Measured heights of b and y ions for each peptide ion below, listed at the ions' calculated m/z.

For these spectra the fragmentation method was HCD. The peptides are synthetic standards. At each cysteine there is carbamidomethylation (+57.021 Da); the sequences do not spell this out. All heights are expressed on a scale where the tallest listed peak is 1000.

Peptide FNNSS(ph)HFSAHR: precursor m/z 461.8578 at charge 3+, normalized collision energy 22
175.119   70 y1
235.627   10 y4++
262.119   370 b2
309.161   60 y5++
312.178   40 y2
376.162   30 b3
377.691   50 y6++
383.215   120 y3
384.129   50 b6++
457.663   30 b7++
470.247   220 y4
501.179   20 b8++
504.706   130 y8++
561.727   1000 y9++
617.315   90 y5
618.749   970 y10++
767.251   30 b6

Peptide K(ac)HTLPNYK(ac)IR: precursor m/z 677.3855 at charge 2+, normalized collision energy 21
175.119   70 y1
288.203   20 y2
308.172   1000 b2
409.219   260 b3
458.309   30 y3
522.303   570 b4
592.333   310 y9++
621.372   10 y4
733.399   10 b6
735.415   20 y5
832.468   970 y6
896.462   10 b7
945.552   250 y7
1046.599   780 y8
1066.568   20 b8
1179.652   60 b9
1183.658   10 y9

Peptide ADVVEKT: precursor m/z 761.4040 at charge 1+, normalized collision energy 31
187.071   50 b2
248.160   410 y2
286.140   1000 b3
377.203   240 y3
385.208   330 b4
476.271   120 y4
514.251   160 b5
575.340   100 y5
642.346   20 b6

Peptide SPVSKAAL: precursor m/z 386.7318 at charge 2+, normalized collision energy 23
132.102   80 y1
185.092   250 b2
203.139   20 y2
284.160   70 b3
294.689   50 y6++
321.184   40 b7++
343.216   1000 y7++
371.193   10 b4
402.271   40 y4
489.303   230 y5
570.325   20 b6
588.372   230 y6
641.362   40 b7
685.424   20 y7

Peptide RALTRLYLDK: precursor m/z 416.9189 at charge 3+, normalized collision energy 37
147.113   484 y1
228.146   86 b2
262.140   226 y2
299.693   1000 b5++
341.230   151 b3
356.235   387 b6++
375.224   54 y3
437.767   677 b7++
442.277   129 b4
494.309   204 b8++
538.287   21 y4
551.822   441 b9++
598.378   21 b5
711.462   21 b6
874.526   86 b7

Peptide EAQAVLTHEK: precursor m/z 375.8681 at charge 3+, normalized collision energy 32
147.113   120 y1
201.087   30 b2
207.111   60 y3++
257.635   60 y4++
276.155   280 y2
314.177   220 y5++
329.146   70 b3
363.711   100 y6++
399.229   30 y7++
400.183   40 b4
413.214   630 y3
499.251   60 b5
514.262   1000 y4
627.346   860 y5
726.414   130 y6
797.452   60 y7

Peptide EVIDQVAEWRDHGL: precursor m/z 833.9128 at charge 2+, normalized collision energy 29
229.118   569 b2
326.182   118 y3
342.202   78 b3
441.209   59 y4
457.229   98 b4
492.238   20 y8++
541.773   20 y9++
585.288   177 b5
597.310   294 y5
605.802   196 y10++
663.315   255 y11++
684.356   118 b6
719.857   510 y12++
739.855   157 b12++
755.393   59 b7
768.365   177 b13++
769.392   59 y13++
783.390   451 y6
884.436   39 b8
912.432   353 y7
983.469   1000 y8
1082.538   412 y9
1210.596   177 y10
1226.616   59 b10
1325.623   431 y11
1341.643   98 b11
1438.707   157 y12

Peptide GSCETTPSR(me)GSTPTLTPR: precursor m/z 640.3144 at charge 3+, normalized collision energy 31
145.061   40 b2
272.172   20 y2
305.091   40 b3
342.706   110 y6++
373.219   20 y3
434.134   30 b4
486.303   30 y4
535.182   20 b5
587.351   30 y5
593.831   20 y11++
636.229   10 b6
642.357   710 y12++
684.404   170 y6
692.881   430 y13++
743.405   1000 y14++
807.926   570 y15++
887.941   190 y16++
929.505   30 y9
1235.532   20 b12

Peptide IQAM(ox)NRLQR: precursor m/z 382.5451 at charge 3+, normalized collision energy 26
175.119   60 y1
242.150   70 b2
303.178   10 y2
343.706   30 y5++
416.262   20 y3
417.224   40 y6++
452.743   880 y7++
516.772   1000 y8++
730.366   10 b6

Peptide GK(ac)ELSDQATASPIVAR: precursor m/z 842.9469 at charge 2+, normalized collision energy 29
175.119   110 y1
228.134   890 b2
246.156   240 y2
345.224   160 y3
357.177   980 b3
458.309   20 y4
470.261   190 b4
555.361   550 y5
557.293   80 b5
642.393   540 y6
672.320   30 b6
713.430   440 y7
729.383   10 y14++
800.378   40 b7
814.478   850 y8
871.416   70 b8
885.515   730 y9
972.463   30 b9
1013.574   450 y10
1043.500   30 b10
1128.601   540 y11
1130.532   20 b11
1215.633   1000 y12
1328.717   370 y13
1439.738   50 b14
1457.759   210 y14